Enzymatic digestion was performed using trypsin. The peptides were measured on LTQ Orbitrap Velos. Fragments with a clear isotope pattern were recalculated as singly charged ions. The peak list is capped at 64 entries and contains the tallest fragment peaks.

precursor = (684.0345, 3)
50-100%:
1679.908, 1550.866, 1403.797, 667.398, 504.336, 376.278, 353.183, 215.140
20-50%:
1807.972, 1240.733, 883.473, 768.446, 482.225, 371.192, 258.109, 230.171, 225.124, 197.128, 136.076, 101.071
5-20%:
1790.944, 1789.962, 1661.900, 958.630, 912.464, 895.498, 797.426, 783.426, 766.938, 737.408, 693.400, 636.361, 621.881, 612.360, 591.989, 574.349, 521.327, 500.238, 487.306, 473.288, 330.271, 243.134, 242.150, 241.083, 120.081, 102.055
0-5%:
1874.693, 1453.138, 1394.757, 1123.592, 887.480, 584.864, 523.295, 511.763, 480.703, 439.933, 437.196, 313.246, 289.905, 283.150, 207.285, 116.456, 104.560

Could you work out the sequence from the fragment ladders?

Charge 3+ and m/z 684.0345 put the neutral mass of the precursor at 2049.082 Da.

From the C-terminus, the y series, with water plus one proton (19.018) as its origin:
y1 376.278: +357.260 = K(+229.16)
y2 504.336: +128.058 = Q
y3 667.398: +163.062 = Y
y4 768.446: +101.048 = T
y5 883.473: +115.027 = D
y6 1240.733: +357.260 = K(+229.16)
y7 1403.797: +163.064 = Y
y8 1550.866: +147.069 = F
y9 1679.908: +129.042 = E
y10 1807.972: +128.064 = Q
Whole peptide (MH+) minus the last y ion: 242.12 = tentatively E + L/I, or N + Q, order unknown

From the N-terminus, the b series, with one proton (1.007) as its origin:
b2 243.134: +242.127 = tentatively E + L/I, order unknown
b3 371.192: +128.058 = Q
b4 500.238: +129.046 = E

Putting the steps together: [gap 242.127]QEFYK(tmt)DTYQK(tmt). This is not a full sequence.

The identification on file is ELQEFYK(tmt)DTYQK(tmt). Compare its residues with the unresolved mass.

242.127 = EL (calculated 242.127)
Its calculated mass is 2049.082 Da, and the precursor gives 2049.082.

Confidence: 0.99
Fragment matches:
1403.797 y7
1550.866 y8
1679.908 y9
504.336 y2
667.398 y3
215.140 a2
353.183 b3-H2O
376.278 y1
101.071 imm. Q
883.473 y5
1240.733 y6
1807.972 y10
258.109 int(QE)
768.446 y4
230.171 tag ion
136.076 imm. Y
482.225 b4-H2O
225.124 b2-H2O
371.192 b3
1790.944 y10-NH3
120.081 imm. F
242.150 int(LQ)
693.400 y7-H2O^2+
636.361 int(YK(tmt)D)
243.134 b2
1661.900 y9-H2O
500.238 b4
521.327 int(YK(tmt))
766.938 y8-H2O^2+
612.360 y6-NH3^2+
1789.962 y10-H2O
487.306 y2-NH3
783.426 int(FYK(tmt)D)
737.408 int(YK(tmt)DT)
102.055 a1